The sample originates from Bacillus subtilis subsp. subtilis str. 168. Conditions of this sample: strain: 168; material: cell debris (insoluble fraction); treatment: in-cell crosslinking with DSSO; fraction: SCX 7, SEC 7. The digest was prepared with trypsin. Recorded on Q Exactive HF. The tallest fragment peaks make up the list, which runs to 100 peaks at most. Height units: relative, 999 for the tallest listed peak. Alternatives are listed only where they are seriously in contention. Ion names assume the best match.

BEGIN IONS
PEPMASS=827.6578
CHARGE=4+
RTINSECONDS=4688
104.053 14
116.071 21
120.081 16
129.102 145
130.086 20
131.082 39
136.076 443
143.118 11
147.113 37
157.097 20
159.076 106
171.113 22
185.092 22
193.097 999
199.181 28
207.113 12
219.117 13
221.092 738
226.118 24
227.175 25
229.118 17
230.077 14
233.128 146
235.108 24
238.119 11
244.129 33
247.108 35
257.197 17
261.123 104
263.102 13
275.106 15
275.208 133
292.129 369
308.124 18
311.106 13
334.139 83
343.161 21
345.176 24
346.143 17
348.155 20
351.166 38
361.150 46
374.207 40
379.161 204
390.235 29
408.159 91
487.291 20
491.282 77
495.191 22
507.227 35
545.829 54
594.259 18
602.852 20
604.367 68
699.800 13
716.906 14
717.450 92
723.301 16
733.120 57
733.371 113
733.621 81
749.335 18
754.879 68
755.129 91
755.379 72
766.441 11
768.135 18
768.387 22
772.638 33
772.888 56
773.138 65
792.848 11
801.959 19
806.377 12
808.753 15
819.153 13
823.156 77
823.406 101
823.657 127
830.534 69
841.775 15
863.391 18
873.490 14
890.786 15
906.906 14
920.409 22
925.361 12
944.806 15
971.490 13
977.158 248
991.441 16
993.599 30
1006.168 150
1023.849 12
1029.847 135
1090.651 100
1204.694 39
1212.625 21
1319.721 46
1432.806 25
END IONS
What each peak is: {"104.05": "imm M", "129.10": "y1-18", "130.09": "y1-17", "131.08": "int(AS-28)", "136.08": "imm Y", "143.12": "int(AV-28)", "147.11": "y1", "157.10": "int(SP-28)", "159.08": "int(AS)", "171.11": "int(AV)", "185.09": "int(SP)", "193.10": "a2", "199.18": "int(IL-28)", "207.11": "int(YA-28)", "221.09": "b2", "227.18": "int(IL)", "229.12": "int(LD)", "230.08": "int(DN)", "233.13": "int(PY-28)", "235.11": "int(YA)", "244.13": "int(DK)", "257.20": "y2-18", "261.12": "int(PY)", "275.21": "y2", "292.13": "b3", "311.11": "int(YM[Oxidation])", "343.16": "int(LDN)", "345.18": "int(TDK)", "348.16": "int(SPY)", "351.17": "a4", "361.15": "b4-18", "374.21": "int(PYI)", "379.16": "b4", "390.24": "y3", "408.16": "int(PYM[Oxidation])", "487.29": "int(PYIL)", "491.28": "y4", "495.19": "int(SPYM[Oxidation])", "545.83": "y9^2", "602.85": "y10^2", "604.37": "y5", "716.91": "y12^2", "717.45": "y6", "754.88": "y26^4", "755.13": "y26^4+i", "755.38": "y26^4+2i", "766.44": "y13^2", "772.64": "y27^4", "772.89": "y27^4+i", "773.14": "y27^4+2i", "801.96": "y14^2", "823.16": "prec-18^4", "823.41": "prec-17^4", "823.66": "prec-17^4+i", "830.53": "y7", "944.81": "y24^3", "977.16": "y25^3", "993.60": "y8", "1006.17": "y26^3", "1029.85": "y27^3", "1090.65": "y9", "1204.69": "y10", "1319.72": "y11", "1432.81": "y12"}
Candidate sequences:
- GYASPYM[Oxidation]ITDSDKMEAVLDNPYILITDKK: 55%
- GYASPYMITDSDKM[Oxidation]EAVLDNPYILITDKK: 45%
Too few site-determining ions to place the modification firmly.
Taxon: Bacillus subtilis; Observed mass: 3306.602 Da